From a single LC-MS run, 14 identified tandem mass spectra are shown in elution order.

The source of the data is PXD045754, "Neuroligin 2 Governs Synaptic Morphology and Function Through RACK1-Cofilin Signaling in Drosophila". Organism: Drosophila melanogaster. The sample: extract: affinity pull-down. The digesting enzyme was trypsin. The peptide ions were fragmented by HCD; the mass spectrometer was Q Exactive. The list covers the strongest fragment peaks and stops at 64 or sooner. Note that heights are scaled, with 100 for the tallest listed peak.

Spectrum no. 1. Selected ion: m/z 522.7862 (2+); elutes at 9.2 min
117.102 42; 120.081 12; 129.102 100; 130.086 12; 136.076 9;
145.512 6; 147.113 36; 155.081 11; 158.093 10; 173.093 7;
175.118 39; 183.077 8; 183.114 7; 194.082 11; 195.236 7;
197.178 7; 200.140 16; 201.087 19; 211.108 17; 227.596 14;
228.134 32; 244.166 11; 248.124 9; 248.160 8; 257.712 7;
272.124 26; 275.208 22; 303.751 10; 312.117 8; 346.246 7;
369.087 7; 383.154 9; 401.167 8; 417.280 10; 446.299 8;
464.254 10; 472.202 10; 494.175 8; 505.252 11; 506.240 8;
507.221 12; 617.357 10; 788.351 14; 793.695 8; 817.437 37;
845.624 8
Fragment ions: 129.102 is y1-H2O, 130.086 is y1-NH3, 147.113 is y1, 200.140 is a2, 211.108 is b2-NH3, 228.134 is b2, 272.124 is int AEA, 275.208 is y2, 346.246 is y3, 401.167 is int AEAE, 417.280 is y4, 464.254 is y9-H2O++, 617.357 is y6, 817.437 is y8
What it could be:
  VQAEAEAAKK	99%

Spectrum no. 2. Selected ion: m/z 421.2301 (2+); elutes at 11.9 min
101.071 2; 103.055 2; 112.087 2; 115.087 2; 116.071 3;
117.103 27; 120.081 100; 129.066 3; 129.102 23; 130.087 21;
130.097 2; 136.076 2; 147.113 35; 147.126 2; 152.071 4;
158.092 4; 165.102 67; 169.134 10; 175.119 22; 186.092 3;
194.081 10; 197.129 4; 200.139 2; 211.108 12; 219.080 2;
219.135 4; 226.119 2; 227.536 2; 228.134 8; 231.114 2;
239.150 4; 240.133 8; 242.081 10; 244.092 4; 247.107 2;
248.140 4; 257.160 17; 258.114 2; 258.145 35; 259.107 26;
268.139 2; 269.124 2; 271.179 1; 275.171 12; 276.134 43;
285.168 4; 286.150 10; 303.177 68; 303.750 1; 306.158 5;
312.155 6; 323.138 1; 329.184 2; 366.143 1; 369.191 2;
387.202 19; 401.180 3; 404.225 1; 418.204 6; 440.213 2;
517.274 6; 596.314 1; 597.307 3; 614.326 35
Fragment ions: 101.071 is imm. Q, 112.087 is imm. R-NH3, 158.092 is y1-NH3, 175.119 is y1, 200.139 is a2, 211.108 is b2-NH3, 228.134 is b2, 285.168 is y2-H2O, 286.150 is y2-NH3, 303.177 is y2, 312.155 is int PVD, 401.180 is y3-NH3, 418.204 is y3, 440.213 is int QPVD, 517.274 is y4, 596.314 is y5-H2O, 614.326 is y5
What it could be:
  VQPVDQR	99%

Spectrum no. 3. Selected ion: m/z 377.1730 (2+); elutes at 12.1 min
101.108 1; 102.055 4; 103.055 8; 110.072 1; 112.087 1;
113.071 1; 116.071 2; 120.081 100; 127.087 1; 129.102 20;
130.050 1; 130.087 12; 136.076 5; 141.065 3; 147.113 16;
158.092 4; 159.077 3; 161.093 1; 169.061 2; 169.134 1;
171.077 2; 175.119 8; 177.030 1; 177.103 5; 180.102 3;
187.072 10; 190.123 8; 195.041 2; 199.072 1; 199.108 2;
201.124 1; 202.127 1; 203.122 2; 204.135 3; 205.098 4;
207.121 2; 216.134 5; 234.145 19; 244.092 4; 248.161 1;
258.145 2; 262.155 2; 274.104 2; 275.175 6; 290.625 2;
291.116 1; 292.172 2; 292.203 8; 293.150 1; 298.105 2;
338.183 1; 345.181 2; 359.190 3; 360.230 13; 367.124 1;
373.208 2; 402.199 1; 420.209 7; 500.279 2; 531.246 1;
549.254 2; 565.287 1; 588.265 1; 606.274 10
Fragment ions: 101.108 is imm. K, 102.055 is imm. E, 120.081 is imm. F, 129.102 is y1-H2O, 130.087 is y1-NH3, 147.113 is y1, 159.077 is int GE-CO, 169.061 is int GE-H2O, 177.103 is a2, 187.072 is int GE, 205.098 is b2, 216.134 is y2-H2O, 234.145 is y2, 244.092 is int GEG, 274.104 is int GES, 345.181 is y3-H2O, 402.199 is y4-H2O, 420.209 is y4, 531.246 is y5-H2O, 549.254 is y5, 588.265 is y6-H2O, 606.274 is y6
What it could be:
  FGEGESK	99%

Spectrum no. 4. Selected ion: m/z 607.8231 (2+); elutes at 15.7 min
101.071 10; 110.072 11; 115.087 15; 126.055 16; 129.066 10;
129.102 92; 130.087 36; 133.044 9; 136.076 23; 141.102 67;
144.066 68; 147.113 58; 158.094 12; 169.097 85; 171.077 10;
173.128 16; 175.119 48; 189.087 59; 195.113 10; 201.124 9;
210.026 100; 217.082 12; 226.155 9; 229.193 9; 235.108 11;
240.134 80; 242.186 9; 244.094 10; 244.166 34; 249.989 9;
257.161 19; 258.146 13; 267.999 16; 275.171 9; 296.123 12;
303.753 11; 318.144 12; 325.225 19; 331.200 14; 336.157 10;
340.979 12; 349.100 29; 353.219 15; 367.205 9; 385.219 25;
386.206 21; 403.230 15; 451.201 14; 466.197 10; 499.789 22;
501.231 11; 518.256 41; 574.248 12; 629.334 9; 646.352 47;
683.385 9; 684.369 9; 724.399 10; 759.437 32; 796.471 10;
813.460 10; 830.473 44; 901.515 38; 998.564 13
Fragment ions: 101.071 is imm. Q, 129.102 is y1-H2O, 130.087 is y1-NH3, 147.113 is y1, 189.087 is a2, 217.082 is b2, 240.134 is int PAA, 257.161 is y2-H2O, 258.146 is y2-NH3, 275.171 is y2, 296.123 is b3-H2O, 353.219 is int PAAL, 385.219 is y3-H2O, 386.206 is y3-NH3, 403.230 is y3, 499.789 is y9++, 501.231 is y4-NH3, 518.256 is y4, 646.352 is y5, 759.437 is y6, 830.473 is y7, 901.515 is y8, 998.564 is y9
What it could be:
  DTPAALKDQQK	99%

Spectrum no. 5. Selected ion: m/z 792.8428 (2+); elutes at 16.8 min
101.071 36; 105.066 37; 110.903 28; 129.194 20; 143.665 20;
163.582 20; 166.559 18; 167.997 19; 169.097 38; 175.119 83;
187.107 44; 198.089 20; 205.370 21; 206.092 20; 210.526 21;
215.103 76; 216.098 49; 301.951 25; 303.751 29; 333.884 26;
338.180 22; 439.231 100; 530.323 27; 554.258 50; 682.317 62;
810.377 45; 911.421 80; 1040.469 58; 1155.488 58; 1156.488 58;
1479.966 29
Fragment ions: 101.071 is imm. Q, 175.119 is y1, 187.107 is a2, 198.089 is int SQ-H2O, 215.103 is b2, 216.098 is int SQ, 338.180 is y2, 439.231 is y3, 554.258 is y4, 682.317 is y5, 810.377 is y6, 911.421 is y7, 1040.469 is y8, 1155.488 is y9, 1156.488 is y9 13C
What it could be:
  VDSQDETQQDTYR	99%

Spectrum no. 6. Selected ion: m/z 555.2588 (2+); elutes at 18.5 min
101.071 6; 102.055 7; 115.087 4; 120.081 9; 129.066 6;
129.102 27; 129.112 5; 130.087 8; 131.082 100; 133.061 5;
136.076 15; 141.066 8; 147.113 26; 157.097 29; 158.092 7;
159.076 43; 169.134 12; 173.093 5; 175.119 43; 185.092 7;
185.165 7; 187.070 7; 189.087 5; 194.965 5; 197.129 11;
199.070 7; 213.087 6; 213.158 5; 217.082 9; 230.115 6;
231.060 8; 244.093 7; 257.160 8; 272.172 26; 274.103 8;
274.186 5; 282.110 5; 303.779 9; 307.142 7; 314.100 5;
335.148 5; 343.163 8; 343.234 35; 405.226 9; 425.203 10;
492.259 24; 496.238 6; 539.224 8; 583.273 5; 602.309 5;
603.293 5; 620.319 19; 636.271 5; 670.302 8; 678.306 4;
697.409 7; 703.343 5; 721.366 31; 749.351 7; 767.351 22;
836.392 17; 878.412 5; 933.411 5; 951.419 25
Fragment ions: 129.102 is a2, 130.087 is y1-NH3, 136.076 is imm. Y, 147.113 is y1, 157.097 is b2, 244.093 is int GAD, 343.163 is b4, 425.203 is y3, 496.238 is y4, 583.273 is y5, 670.302 is y6, 749.351 is y7-H2O, 767.351 is y7
What it could be:
  VGADPSSAYDK	99%
Probable second peptide in the scan: SADDTQSMVR/2 at m/z 555.25, with 159.076 is b2, 175.119 is y1, 274.103 is b3, 274.186 is y2, 405.226 is y3, 492.259 is y4, 620.319 is y5, 721.366 is y6, 836.392 is y7, 951.419 is y8

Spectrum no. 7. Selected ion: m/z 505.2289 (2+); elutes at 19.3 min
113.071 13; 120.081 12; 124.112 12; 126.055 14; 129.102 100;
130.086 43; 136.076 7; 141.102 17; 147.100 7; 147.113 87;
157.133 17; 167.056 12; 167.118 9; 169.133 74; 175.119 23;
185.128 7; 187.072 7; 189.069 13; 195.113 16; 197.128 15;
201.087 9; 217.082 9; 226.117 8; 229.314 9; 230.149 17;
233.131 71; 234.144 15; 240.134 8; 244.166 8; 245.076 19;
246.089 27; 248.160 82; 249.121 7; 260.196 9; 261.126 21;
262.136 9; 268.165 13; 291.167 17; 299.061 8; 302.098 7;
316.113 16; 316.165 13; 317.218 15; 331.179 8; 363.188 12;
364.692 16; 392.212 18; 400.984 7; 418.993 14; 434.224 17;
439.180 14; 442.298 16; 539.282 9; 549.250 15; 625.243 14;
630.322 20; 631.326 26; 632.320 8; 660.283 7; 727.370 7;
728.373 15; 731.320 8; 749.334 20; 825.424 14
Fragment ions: 129.102 is y1-H2O, 130.086 is y1-NH3, 147.113 is y1, 197.128 is b2-CH4SO, 230.149 is y2-H2O, 233.131 is a2, 248.160 is y2, 261.126 is b2, 268.165 is b3-CH4SO, 302.098 is int DAD, 316.113 is int AED, 363.188 is y3, 434.224 is y4, 549.250 is y5, 660.283 is y6-H2O, 731.320 is y7-H2O, 749.334 is y7
What it could be:
  M[Oxidation]LAEDADTK	99%

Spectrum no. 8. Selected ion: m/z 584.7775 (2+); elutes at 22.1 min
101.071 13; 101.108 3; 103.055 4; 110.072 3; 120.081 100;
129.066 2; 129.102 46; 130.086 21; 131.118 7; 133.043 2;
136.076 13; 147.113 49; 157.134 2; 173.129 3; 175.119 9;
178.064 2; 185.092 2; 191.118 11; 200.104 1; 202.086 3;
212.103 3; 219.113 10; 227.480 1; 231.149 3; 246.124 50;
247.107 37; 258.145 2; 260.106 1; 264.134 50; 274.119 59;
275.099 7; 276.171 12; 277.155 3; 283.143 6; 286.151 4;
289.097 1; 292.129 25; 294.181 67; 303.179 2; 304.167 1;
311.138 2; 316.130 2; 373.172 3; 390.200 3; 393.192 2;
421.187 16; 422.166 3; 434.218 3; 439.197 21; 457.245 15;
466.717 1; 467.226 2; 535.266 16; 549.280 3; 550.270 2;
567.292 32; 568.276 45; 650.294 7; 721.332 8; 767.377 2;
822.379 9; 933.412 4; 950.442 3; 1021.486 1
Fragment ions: 101.071 is imm. Q, 120.081 is imm. F, 175.119 is y1, 191.118 is a2, 219.113 is b2, 286.151 is y2-NH3, 303.179 is y2, 434.218 is y3, 466.717 is y8-H2O++, 535.266 is y4, 650.294 is y5, 721.332 is y6, 822.379 is y7, 933.412 is y8-NH3, 950.442 is y8
What it could be:
  FAQTADTMQR	90%

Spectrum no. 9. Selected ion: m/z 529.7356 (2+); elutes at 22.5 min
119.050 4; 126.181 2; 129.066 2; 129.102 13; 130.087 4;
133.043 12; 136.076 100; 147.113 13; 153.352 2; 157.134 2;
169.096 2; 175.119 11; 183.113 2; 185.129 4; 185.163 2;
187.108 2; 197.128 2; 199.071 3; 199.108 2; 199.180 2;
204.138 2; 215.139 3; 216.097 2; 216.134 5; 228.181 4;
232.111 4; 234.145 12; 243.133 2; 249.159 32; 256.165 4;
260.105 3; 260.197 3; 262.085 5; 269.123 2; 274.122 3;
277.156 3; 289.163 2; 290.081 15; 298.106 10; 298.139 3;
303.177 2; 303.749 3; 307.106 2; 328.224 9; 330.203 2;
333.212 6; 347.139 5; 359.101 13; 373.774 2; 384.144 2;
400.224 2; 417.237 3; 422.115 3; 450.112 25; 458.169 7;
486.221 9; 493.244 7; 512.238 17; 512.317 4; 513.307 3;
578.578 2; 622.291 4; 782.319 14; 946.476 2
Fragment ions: 129.102 is y1-H2O, 130.087 is y1-NH3, 133.043 is imm. C(cam), 136.076 is imm. Y, 147.113 is y1, 169.096 is int VS-H2O, 187.108 is int VS, 216.134 is y2-H2O, 232.111 is int C[Carbamidomethyl]V-CO, 234.145 is y2, 249.159 is a2, 260.105 is int C[Carbamidomethyl]V, 262.085 is int C[Carbamidomethyl]E-CO, 274.122 is int IC[Carbamidomethyl], 277.156 is b2, 290.081 is int C[Carbamidomethyl]E, 333.212 is y3, 347.139 is int C[Carbamidomethyl]VS, 450.112 is int C[Carbamidomethyl]EC[Carbamidomethyl], 493.244 is y4, 622.291 is y5, 782.319 is y6
What it could be:
  YIC[Carbamidomethyl]EC[Carbamidomethyl]VSK	99%

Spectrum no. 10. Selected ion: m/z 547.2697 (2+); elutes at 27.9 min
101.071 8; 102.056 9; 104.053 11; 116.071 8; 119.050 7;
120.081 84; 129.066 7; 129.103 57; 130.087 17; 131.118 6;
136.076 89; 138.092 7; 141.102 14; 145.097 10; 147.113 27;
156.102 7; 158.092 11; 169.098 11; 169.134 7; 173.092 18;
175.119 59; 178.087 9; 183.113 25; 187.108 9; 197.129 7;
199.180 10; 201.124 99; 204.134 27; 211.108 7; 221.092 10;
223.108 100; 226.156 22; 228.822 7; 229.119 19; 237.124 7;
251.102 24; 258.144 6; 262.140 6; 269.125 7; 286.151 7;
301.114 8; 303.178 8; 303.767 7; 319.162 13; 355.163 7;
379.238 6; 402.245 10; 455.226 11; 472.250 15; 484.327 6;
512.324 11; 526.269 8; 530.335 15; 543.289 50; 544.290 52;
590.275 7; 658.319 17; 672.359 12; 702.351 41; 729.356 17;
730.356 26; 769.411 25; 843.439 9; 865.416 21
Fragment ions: 101.071 is imm. Q, 102.056 is imm. E, 136.076 is imm. Y, 158.092 is y1-NH3, 175.119 is y1, 201.124 is a2, 211.108 is b2-H2O, 229.119 is b2, 286.151 is y2-NH3, 301.114 is int GNE, 303.178 is y2, 402.245 is y3, 702.351 is y6, 865.416 is y7
What it could be:
  DLYGNEVQR	98%

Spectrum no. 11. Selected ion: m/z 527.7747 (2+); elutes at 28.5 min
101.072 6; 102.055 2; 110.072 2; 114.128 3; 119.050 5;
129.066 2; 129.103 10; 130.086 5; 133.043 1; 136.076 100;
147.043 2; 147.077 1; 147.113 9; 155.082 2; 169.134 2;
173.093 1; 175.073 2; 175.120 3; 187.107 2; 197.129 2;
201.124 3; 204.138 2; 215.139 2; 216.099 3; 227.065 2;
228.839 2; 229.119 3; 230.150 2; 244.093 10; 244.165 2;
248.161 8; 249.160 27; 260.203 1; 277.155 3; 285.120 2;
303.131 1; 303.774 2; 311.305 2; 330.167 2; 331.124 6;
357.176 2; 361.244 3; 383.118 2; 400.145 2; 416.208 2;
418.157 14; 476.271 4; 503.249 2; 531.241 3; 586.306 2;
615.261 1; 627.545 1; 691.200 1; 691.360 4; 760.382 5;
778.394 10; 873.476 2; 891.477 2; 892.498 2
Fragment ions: 101.072 is imm. Q, 129.103 is y1-H2O, 130.086 is y1-NH3, 136.076 is imm. Y, 147.077 is int SS-CO, 147.113 is y1, 175.073 is int SS, 197.129 is int IT-H2O, 201.124 is int LS, 215.139 is int IT, 216.099 is int SQ, 229.119 is int DI, 230.150 is y2-H2O, 244.093 is int QD, 248.161 is y2, 249.160 is a2, 277.155 is b2, 285.120 is int SSQ-H2O, 303.131 is int SSQ, 330.167 is int DIT, 331.124 is int SQD, 357.176 is int QDI, 361.244 is y3, 418.157 is int SSQD, 476.271 is y4, 691.360 is y6, 760.382 is y7-H2O, 778.394 is y7, 891.477 is y8
What it could be:
  YLSSQDITK	99%

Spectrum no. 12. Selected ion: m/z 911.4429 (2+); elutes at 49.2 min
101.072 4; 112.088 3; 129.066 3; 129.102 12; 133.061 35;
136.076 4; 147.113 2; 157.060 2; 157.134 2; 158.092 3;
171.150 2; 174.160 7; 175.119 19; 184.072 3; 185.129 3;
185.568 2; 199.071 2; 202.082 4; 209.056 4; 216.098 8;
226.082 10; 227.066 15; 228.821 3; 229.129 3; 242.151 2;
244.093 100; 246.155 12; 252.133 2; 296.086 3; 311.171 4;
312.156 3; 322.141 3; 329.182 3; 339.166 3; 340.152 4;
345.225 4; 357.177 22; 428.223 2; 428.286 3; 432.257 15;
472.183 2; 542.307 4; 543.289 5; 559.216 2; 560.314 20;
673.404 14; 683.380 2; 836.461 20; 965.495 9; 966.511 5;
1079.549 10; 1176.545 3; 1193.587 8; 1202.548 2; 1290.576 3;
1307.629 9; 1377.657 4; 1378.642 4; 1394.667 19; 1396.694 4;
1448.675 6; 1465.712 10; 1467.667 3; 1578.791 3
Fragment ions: 101.072 is imm. Q, 112.088 is imm. R-NH3, 136.076 is imm. Y, 157.134 is int LA-CO, 158.092 is y1-NH3, 175.119 is y1, 184.072 is int SN-H2O, 185.129 is int LA, 202.082 is int SN, 216.098 is a2, 226.082 is b2-H2O, 227.066 is b2-NH3, 229.129 is y2-NH3, 242.151 is int QL, 244.093 is b2, 246.155 is y2, 329.182 is a3, 339.166 is b3-H2O, 340.152 is b3-NH3, 345.225 is y3, 357.177 is b3, 432.257 is y4, 542.307 is y5-H2O, 543.289 is y5-NH3, 560.314 is y5, 673.404 is y6, 836.461 is y7, 965.495 is y8, 1079.549 is y9, 1193.587 is y10, 1307.629 is y11, 1377.657 is y12-NH3, 1394.667 is y12, 1448.675 is y13-NH3, 1465.712 is y13, 1578.791 is y14
What it could be:
  DQLASNNNEYIQSVAR	99%

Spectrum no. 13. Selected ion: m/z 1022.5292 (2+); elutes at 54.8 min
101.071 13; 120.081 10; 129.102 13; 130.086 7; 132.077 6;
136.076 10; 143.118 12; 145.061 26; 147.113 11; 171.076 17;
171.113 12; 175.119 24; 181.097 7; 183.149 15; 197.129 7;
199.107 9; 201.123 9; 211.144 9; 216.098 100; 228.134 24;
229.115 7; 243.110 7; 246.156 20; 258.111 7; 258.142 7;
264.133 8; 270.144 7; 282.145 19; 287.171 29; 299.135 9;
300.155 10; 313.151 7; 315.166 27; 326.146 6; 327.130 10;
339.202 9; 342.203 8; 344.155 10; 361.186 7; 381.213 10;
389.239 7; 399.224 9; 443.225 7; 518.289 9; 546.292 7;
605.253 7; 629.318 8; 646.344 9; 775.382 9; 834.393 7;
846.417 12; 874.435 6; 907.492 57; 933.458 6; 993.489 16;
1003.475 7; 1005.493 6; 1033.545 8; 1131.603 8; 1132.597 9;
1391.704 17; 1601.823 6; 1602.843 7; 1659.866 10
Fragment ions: 101.071 is imm. Q, 120.081 is imm. F, 129.102 is y1-H2O, 130.086 is y1-NH3, 145.061 is b2, 147.113 is y1, 216.098 is b3, 228.134 is int GAV, 258.142 is y2-H2O, 282.145 is int PTT-H2O, 287.171 is a4, 300.155 is int PTT, 315.166 is b4, 339.202 is int QPL, 389.239 is y3, 399.224 is int PTTV, 443.225 is b5, 546.292 is int PTTVF, 629.318 is y5-NH3, 646.344 is y5, 775.382 is y6, 846.417 is y7, 993.489 is y8, 1391.704 is y12
What it could be:
  SGAVQPLPTTVFAEQEIEK	99%

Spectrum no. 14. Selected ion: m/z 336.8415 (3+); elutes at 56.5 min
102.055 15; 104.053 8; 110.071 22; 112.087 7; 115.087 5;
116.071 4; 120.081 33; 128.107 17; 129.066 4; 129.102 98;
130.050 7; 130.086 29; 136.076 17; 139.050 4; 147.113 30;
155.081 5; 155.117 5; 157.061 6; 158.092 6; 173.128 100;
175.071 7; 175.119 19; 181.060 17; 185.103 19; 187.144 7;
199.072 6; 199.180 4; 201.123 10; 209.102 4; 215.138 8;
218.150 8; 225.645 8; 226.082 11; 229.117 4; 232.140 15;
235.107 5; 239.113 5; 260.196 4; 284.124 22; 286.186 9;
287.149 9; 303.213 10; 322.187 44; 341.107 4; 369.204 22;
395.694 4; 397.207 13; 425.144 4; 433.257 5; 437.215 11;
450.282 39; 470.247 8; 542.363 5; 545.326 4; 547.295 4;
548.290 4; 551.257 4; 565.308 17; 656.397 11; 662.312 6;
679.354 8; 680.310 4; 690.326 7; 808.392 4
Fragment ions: 102.055 is imm. E, 112.087 is imm. R-NH3, 120.081 is imm. F, 129.102 is y1-H2O, 130.086 is y1-NH3, 147.113 is y1, 173.128 is a2, 201.123 is b2, 225.645 is y3++, 286.186 is y2-NH3, 303.213 is y2, 395.694 is y6-H2O++, 433.257 is y3-NH3, 450.282 is y3, 547.295 is y4-H2O, 565.308 is y4, 679.354 is y5, 808.392 is y6
What it could be:
  SIENDFRK	99%